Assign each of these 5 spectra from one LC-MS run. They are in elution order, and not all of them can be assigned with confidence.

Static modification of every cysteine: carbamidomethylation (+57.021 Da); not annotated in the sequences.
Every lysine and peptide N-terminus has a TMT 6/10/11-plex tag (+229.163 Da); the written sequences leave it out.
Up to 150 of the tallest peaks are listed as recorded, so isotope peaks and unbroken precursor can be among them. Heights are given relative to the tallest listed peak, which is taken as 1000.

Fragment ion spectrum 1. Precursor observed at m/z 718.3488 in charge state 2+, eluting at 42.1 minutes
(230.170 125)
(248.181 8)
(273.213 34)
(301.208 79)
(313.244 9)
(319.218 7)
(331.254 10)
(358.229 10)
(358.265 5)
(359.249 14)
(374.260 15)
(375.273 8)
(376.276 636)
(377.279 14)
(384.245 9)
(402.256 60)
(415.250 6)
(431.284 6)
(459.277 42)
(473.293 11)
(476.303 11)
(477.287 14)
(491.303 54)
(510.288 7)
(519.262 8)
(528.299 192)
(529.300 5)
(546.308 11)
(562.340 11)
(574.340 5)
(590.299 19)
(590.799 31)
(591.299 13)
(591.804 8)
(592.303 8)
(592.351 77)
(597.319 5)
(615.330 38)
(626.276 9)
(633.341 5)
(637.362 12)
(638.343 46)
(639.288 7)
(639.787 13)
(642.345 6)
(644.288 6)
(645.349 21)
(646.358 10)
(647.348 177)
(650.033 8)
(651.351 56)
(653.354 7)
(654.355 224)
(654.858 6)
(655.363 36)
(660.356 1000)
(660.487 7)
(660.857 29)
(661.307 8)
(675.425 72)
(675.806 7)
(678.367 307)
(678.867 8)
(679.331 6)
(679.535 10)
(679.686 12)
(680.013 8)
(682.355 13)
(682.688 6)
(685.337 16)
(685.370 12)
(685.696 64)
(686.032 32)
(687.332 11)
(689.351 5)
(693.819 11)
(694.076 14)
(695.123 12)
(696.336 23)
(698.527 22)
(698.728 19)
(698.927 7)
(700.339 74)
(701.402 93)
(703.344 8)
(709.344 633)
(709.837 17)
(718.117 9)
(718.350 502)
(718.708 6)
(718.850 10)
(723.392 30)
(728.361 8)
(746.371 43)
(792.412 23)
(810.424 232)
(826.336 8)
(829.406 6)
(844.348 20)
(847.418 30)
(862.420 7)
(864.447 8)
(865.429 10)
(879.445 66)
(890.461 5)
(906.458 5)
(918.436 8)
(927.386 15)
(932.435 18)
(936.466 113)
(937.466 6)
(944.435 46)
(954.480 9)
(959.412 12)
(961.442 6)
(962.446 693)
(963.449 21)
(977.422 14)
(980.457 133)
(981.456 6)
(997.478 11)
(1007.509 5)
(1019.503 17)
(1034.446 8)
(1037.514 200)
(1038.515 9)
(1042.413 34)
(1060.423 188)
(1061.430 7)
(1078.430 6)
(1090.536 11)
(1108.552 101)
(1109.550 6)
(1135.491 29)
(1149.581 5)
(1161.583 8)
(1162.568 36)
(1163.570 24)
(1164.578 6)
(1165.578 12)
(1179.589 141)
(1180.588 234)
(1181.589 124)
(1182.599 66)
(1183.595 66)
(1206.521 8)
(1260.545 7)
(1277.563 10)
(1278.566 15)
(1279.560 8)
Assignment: ATGS[Phospho]SMTDK
Chance of being right: 80%
Runners-up: ATGSS[Phospho]MTDK 15%
The doubt is over which residue is modified.
Peak annotations (best match):
376.276,y1
491.303,y2
592.351,y3
723.392,y4
810.424,y5
977.422,y6
1034.446,y7
1135.491,y8
301.208,b1
402.256,b2
459.277,b3
626.276,b4
844.348,b6
1060.423,b8
358.265,y1-H2O
359.249,y1-NH3
473.293,y2-H2O
574.340,y3-H2O
792.412,y5-H2O
879.445,y6-H3PO4
959.412,y6-H2O
936.466,y7-H3PO4
1037.514,y8-H3PO4
519.262,y8-H3PO4++
384.245,b2-H2O
528.299,b4-H3PO4
615.330,b5-H3PO4
746.371,b6-H3PO4
826.336,b6-H2O
847.418,b7-H3PO4
927.386,b7-H2O
962.446,b8-H3PO4
1042.413,b8-H2O
273.213,a1
374.260,a2
431.284,a3
709.344,prec-H2O++
709.837,prec-NH3++
718.350,prec++
230.170,cleaved tag
377.279,y1 13C
529.300,b4-H3PO4 13C
718.850,prec++ 13C
937.466,y7-H3PO4 13C
963.449,b8-H3PO4 13C
1038.515,y8-H3PO4 13C
1061.430,b8 13C

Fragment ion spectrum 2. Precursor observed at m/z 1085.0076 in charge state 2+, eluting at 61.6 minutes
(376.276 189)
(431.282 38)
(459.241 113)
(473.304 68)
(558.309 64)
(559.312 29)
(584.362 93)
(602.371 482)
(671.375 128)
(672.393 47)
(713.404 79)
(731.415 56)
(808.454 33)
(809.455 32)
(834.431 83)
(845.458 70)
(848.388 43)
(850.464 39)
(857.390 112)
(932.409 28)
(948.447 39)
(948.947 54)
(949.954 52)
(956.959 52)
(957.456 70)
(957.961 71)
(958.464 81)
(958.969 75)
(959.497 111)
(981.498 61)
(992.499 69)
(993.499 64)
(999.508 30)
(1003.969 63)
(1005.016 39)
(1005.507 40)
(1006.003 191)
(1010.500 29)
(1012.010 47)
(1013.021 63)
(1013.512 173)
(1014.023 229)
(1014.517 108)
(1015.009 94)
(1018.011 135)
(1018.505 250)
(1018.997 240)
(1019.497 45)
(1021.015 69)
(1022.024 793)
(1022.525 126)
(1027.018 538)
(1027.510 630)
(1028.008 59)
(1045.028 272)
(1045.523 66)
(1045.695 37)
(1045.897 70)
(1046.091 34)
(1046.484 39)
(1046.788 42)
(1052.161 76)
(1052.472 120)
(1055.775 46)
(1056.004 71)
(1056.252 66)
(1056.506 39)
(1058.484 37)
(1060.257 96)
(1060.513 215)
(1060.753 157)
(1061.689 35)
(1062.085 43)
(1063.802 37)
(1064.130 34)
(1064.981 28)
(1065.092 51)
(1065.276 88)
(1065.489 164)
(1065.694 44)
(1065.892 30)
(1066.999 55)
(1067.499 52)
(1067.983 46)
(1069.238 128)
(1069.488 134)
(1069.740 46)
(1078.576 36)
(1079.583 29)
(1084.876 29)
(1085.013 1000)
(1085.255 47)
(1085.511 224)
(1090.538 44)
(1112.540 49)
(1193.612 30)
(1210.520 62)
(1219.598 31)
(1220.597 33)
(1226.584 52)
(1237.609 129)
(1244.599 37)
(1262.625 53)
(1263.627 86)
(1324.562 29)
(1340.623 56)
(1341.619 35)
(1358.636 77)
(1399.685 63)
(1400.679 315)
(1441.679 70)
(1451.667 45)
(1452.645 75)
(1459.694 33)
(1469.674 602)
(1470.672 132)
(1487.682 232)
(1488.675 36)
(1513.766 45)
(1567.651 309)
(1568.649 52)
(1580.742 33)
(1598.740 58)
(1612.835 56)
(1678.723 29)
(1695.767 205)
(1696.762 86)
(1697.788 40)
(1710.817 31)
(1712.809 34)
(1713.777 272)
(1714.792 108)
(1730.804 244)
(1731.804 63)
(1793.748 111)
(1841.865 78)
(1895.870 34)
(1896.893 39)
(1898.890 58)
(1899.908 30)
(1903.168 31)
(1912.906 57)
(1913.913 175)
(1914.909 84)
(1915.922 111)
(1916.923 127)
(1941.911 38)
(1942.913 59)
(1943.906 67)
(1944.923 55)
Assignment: S[Phospho]RESYFMNNEPEK
Chance of being right: 90%
Runners-up: SRES[Phospho]YFMNNEPEK 5%
The doubt is over which residue is modified.
Peak annotations (best match):
376.276,y1
602.371,y3
731.415,y4
845.458,y5
959.497,y6
1090.538,y7
1237.609,y8
1400.679,y9
932.409,b5
1210.520,b7
1324.562,b8
1567.651,b10
1793.748,b12
584.362,y3-H2O
713.404,y4-H2O
1219.598,y8-H2O
1220.597,y8-NH3
1598.740,y11-H2O
671.375,b4-H3PO4
834.431,b5-H3PO4
981.498,b6-H3PO4
1112.540,b7-H3PO4
1226.584,b8-H3PO4
1340.623,b9-H3PO4
1469.674,b10-H3PO4
1695.767,b12-H3PO4
848.388,b12-H3PO4++
1085.013,prec++
1085.511,prec++ 13C
1341.619,b9-H3PO4 13C
1470.672,b10-H3PO4 13C
1568.649,b10 13C
1696.762,b12-H3PO4 13C

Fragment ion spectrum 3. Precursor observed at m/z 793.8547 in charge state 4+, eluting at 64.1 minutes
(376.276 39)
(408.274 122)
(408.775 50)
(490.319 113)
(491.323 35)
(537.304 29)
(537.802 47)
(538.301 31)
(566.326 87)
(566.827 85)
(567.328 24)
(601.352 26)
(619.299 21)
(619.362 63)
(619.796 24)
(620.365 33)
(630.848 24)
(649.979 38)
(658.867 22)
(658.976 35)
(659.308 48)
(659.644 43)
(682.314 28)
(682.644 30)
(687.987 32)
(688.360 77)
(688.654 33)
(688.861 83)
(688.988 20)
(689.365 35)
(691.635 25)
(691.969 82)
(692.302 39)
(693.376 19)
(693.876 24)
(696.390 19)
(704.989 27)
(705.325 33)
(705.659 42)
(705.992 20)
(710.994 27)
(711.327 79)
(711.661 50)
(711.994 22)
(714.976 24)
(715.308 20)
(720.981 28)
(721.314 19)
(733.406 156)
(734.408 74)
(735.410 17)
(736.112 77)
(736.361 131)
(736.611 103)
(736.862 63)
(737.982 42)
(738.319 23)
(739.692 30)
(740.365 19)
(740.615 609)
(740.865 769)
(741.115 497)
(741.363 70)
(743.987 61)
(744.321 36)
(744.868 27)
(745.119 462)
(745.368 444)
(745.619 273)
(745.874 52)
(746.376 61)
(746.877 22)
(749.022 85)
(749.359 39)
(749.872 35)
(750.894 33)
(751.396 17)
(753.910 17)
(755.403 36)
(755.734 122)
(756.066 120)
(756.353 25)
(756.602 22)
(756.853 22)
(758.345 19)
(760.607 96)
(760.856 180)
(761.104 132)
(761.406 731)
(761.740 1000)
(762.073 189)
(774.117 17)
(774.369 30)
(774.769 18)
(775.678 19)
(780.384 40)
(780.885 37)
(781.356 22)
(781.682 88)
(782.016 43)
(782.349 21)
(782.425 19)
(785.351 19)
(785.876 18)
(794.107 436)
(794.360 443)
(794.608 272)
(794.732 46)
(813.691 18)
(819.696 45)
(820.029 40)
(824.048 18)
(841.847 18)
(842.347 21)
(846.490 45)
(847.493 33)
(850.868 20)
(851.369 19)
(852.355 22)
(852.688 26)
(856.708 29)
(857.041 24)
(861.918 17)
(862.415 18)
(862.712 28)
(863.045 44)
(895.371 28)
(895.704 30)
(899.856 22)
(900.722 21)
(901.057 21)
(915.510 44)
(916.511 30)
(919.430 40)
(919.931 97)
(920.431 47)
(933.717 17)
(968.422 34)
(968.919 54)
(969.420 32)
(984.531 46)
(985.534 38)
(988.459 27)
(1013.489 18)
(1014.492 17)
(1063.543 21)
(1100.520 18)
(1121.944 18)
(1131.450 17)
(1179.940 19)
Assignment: IKDSNDEDDS[Phospho]YDHSS[Phospho]INENK
Chance of being right: 85%
Runners-up: something else 15%
Peak annotations:
376.276,y1
490.319,y2
619.362,y3
733.406,y4
846.490,y5
1013.489,y6
1100.520,y7
619.299,y8++
758.345,y10++
408.274,b3++
566.326,b6++
630.848,b7++
688.360,b8++
968.422,b12++
691.635,b13+++
601.352,y3-H2O
915.510,y6-H3PO4
780.384,b10-H3PO4++
861.918,b11-H3PO4++
919.430,b12-H3PO4++
408.775,b3++ 13C
491.323,y2 13C
566.827,b6++ 13C
567.328,b6++ 13C2
619.796,y8++ 13C
620.365,y3 13C
688.861,b8++ 13C
689.365,b8++ 13C2
734.408,y4 13C
735.410,y4 13C2
780.885,b10-H3PO4++ 13C
847.493,y5 13C
862.415,b11-H3PO4++ 13C
916.511,y6-H3PO4 13C
968.919,b12++ 13C
969.420,b12++ 13C2
1014.492,y6 13C

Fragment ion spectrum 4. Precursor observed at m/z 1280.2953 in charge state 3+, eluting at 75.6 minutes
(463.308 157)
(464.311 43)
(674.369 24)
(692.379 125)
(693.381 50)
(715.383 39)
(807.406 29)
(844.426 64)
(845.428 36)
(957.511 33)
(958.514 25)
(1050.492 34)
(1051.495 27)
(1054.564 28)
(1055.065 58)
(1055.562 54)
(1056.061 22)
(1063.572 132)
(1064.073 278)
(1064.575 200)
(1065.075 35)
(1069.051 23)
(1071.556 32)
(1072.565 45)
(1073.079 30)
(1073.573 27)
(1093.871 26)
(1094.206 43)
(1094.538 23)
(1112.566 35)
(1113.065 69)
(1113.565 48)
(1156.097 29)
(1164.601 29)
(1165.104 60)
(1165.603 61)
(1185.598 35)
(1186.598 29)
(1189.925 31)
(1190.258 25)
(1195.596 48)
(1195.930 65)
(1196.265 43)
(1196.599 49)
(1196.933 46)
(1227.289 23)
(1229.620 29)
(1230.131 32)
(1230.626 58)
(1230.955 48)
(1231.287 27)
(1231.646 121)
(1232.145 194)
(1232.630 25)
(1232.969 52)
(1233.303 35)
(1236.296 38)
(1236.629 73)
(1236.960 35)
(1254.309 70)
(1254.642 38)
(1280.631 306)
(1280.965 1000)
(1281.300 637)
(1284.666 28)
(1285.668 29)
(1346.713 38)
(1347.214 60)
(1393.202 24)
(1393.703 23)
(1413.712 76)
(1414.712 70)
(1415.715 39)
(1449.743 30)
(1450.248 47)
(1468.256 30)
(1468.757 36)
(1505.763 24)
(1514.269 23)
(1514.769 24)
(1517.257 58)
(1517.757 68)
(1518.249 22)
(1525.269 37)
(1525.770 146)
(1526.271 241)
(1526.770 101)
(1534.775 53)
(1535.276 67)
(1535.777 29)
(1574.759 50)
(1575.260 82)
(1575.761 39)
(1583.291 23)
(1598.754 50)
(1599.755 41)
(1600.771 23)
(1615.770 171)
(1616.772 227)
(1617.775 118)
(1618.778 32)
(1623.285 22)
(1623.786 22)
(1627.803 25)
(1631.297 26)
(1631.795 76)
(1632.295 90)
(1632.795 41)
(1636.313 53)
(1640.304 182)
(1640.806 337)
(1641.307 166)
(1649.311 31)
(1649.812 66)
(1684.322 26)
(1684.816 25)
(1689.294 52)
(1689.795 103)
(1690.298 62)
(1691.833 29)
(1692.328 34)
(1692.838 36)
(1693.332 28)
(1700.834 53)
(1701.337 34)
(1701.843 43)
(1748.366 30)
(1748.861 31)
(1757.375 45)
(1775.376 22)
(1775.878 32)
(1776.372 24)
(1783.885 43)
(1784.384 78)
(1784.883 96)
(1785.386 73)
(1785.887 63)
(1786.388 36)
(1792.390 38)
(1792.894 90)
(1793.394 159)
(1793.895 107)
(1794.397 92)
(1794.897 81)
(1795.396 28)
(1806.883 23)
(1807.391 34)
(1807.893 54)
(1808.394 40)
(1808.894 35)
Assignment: IENEELNNVESDKYKS[Phospho]ENEDNDSK
Chance of being right: 99%
Runners-up: n/a
Peak annotations:
463.308,y2
692.379,y4
807.406,y5
1050.492,y7
1112.566,y12++
715.383,b4
844.426,b5
957.511,b6
1071.556,b7
1185.598,b8
1284.666,b9
1413.712,b10
1615.770,b12
674.369,y4-H2O
1063.572,y12-H3PO4++
1164.601,y14-H3PO4++
1598.754,b12-NH3
1525.269,b20-H3PO4++
464.311,y2 13C
693.381,y4 13C
845.428,b5 13C
958.514,b6 13C
1051.495,y7 13C
1064.073,y12-H3PO4++ 13C
1064.575,y12-H3PO4++ 13C2
1065.075,y12-H3PO4++ 13C3
1113.065,y12++ 13C
1113.565,y12++ 13C2
1165.104,y14-H3PO4++ 13C
1165.603,y14-H3PO4++ 13C2
1186.598,b8 13C
1285.668,b9 13C
1414.712,b10 13C
1415.715,b10 13C2
1599.755,b12-NH3 13C
1600.771,b12-NH3 13C2
1616.772,b12 13C
1617.775,b12 13C2
1618.778,b12 13C3

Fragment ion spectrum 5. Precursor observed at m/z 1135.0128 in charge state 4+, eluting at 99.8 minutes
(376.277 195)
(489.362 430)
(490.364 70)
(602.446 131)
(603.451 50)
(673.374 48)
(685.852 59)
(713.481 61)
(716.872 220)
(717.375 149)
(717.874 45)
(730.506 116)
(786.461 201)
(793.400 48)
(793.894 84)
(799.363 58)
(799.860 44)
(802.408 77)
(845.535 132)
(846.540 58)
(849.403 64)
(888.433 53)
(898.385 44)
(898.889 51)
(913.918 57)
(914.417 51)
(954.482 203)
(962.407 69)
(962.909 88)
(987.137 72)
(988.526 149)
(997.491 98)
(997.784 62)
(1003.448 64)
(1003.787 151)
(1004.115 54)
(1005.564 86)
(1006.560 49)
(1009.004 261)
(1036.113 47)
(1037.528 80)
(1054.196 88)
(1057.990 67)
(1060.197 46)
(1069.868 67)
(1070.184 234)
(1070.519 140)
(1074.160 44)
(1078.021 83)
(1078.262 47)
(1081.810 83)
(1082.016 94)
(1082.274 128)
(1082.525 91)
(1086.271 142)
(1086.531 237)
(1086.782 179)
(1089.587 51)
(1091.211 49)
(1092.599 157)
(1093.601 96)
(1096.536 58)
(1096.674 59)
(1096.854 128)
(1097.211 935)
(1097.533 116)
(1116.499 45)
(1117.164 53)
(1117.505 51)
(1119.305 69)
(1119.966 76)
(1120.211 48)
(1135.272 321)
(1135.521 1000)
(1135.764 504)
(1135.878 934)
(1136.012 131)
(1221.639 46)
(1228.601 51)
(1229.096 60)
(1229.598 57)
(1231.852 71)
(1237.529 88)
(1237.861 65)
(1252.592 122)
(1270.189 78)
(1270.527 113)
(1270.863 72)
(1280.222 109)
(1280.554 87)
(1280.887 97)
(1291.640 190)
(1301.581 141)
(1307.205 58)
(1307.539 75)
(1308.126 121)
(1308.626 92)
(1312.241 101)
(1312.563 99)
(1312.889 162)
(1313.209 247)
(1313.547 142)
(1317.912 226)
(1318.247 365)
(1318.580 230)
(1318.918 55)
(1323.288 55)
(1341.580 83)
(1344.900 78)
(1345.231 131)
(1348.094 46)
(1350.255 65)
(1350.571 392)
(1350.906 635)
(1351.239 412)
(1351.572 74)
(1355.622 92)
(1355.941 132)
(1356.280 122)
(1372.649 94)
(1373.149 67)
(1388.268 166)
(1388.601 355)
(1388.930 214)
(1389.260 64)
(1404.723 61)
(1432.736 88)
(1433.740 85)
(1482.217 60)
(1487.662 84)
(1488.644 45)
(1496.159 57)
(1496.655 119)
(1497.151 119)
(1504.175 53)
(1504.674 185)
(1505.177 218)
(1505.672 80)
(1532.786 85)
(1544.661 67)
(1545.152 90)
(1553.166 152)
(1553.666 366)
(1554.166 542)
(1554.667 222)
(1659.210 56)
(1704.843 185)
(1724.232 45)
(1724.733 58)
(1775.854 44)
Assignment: ARIFS[Phospho]EEENT[Phospho]EVESAENNHTNSLNPNESCDQIIK
Chance of being right: 85%
Runners-up: something else 15%
Peak annotations:
376.277,y1
489.362,y2
602.446,y3
730.506,y4
845.535,y5
1005.564,y6
1092.599,y7
1221.639,y8
1432.736,y10
716.872,y10++
1228.601,y19++
962.407,b13++
1553.166,b24++
713.481,y4-NH3
799.363,b11-H3PO4++
1504.175,b24-H3PO4++
1544.661,b24-NH3++
490.364,y2 13C
603.451,y3 13C
717.375,y10++ 13C
717.874,y10++ 13C2
799.860,b11-H3PO4++ 13C
846.540,y5 13C
962.909,b13++ 13C
1006.560,y6 13C
1093.601,y7 13C
1229.096,y19++ 13C
1229.598,y19++ 13C2
1433.740,y10 13C
1504.674,b24-H3PO4++ 13C
1505.177,b24-H3PO4++ 13C2
1505.672,b24-H3PO4++ 13C3
1545.152,b24-NH3++ 13C
1553.666,b24++ 13C
1554.166,b24++ 13C2
1554.667,b24++ 13C3

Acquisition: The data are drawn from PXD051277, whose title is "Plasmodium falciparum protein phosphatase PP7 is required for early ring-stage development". The sample material stems from Plasmodium falciparum 3D7. The sample: strain: 3D7 DiCre PP7-HA:loxP; material: schizonts (saponin-lysed parasite pellet); medium: RPMI 1640 with Albumax II in human erythrocytes; extract: SMOAC phosphopeptide enrichment, basic reversed-phase fractionation; tmt channels: vehicle (DMSO) vs rapamycin-induced PP7 disruption, 5 each; fraction: fraction 4. Proteins were cut into peptides with trypsin. Peptides were fragmented with CID and the spectra were recorded on Orbitrap Eclipse.